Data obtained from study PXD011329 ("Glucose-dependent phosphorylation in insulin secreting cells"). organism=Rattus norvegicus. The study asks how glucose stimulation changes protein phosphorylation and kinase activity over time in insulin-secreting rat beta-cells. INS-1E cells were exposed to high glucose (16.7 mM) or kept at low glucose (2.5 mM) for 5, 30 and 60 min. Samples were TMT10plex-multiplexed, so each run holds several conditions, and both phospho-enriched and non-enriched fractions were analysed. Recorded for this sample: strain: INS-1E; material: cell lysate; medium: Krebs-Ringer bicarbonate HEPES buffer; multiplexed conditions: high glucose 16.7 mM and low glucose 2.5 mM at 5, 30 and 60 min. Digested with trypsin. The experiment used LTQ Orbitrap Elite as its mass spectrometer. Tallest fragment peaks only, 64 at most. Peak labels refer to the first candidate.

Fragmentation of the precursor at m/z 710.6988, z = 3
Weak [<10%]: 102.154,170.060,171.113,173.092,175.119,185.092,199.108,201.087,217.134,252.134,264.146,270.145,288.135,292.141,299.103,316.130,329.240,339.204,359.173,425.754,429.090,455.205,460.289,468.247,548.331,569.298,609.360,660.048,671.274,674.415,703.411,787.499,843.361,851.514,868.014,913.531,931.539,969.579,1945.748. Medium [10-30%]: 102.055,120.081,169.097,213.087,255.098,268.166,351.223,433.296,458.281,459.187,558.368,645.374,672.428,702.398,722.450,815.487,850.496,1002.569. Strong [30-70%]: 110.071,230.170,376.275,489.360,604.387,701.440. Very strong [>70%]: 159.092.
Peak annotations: 102.055 = imm(E) | 159.092 = imm(W) | 230.170 = whole tag | 252.134 = ATP-H2O internal | 255.098 = b2-H2O | 268.166 = PAV internal | 270.145 = ATP internal | 339.204 = PAVA internal | 351.223 = y4²⁺ | 376.275 = y1 | 459.187 = b3 | 468.247 = PAVAE internal | 489.360 = y2 | 604.387 = y3 | 671.274 = b5-H2O | 701.440 = y4 | 1002.569 = y7
Rank 1: (+42.01)-TEWETATPAVAETPDIK(+229.16)
Confidence: strong, 90%
Calculated monoisotopic mass: 2129.0731 Da
Precursor mass error: +0.7 ppm
Explained intensity: 49%
Backbone bonds with an ion: 6 of 16
Protein: Small ribosomal subunit protein uS7 (Rps5, P24050)
Residues: 2-18
Species: Rattus norvegicus
Measured neutral mass: 2129.075 Da